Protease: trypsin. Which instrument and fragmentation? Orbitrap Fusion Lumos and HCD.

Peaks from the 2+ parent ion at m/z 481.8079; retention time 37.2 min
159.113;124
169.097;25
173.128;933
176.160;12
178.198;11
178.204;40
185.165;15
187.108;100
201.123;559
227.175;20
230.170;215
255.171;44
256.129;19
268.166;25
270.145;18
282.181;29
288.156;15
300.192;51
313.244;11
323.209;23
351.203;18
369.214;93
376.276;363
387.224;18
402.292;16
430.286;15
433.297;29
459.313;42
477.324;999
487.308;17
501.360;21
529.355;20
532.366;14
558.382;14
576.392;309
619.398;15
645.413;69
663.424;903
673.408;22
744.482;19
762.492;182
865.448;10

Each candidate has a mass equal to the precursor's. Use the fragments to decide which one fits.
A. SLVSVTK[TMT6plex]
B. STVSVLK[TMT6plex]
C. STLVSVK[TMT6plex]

Answer A: SLVSVTK[TMT6plex]. Per candidate, the matched b and y ions number 8 for A, 2 for B and 1 for C.

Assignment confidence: 0.99
Peaks accounted for: internal VS-CO (159.113), internal VS-H2O (169.097), a2 (173.128), internal VS (187.108), b2 (201.123), whole tag (230.170), internal SVT-H2O (270.145), b3-H2O (282.181), internal SVT (288.156), b3 (300.192), y4-H2O++ (323.209), b4-H2O (369.214), y1 (376.276), b4 (387.224), y2-H2O (459.313), y2 (477.324), y3-H2O (558.382), y3 (576.392), y4-H2O (645.413), y4 (663.424), y5-H2O (744.482), y5 (762.492)